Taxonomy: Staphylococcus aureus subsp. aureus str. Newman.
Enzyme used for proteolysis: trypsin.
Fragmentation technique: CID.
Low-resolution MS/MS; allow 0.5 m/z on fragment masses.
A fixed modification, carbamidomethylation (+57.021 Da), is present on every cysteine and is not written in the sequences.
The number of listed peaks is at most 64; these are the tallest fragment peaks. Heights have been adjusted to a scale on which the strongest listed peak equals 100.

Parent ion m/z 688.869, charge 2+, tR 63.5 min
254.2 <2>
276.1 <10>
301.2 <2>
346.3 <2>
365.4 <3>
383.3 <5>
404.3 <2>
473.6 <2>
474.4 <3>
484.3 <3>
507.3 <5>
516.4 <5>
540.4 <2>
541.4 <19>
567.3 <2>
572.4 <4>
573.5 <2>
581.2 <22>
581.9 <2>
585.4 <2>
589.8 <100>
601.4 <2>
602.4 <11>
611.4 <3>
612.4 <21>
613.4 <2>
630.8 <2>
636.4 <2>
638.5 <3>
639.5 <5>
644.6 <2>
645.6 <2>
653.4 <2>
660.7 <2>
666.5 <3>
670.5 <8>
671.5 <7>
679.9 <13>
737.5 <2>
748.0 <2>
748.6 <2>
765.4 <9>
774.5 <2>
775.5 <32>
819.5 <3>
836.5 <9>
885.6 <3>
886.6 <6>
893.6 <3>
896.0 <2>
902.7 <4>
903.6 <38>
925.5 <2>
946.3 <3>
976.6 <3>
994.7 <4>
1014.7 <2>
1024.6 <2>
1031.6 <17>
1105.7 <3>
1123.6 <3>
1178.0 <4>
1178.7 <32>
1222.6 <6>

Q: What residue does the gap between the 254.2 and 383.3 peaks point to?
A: Delta = 129.1; match: glutamate (E) (residue mass 129.0).

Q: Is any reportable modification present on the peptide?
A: Yes: a heavy SILAC label on K12.

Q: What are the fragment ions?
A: y2 254.2, y3 383.3, y4 484.3, y5 541.4, y6 612.4, y7 775.5, y8 903.6, y9 1031.6, y9²⁺ 516.4, y10 1178.7, y10²⁺ 589.8, y11²⁺ 639.5, b3 346.3, b4 474.4, b5 602.4, b6 765.4, b7 836.5, b8 893.6, b9 994.7, b10 1123.6, b11 1222.6, y8-H2O 885.6, y8-NH3 886.6, b5-NH3 585.4, b7-NH3 819.5, b9-H2O 976.6, b10-H2O 1105.7, a6 737.5, prec-H2O²⁺ 679.9, y6+i 613.4

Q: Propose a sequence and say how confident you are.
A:
1) VVFQQYAGTEVK[Label:13C(6)15N(2)] | 99%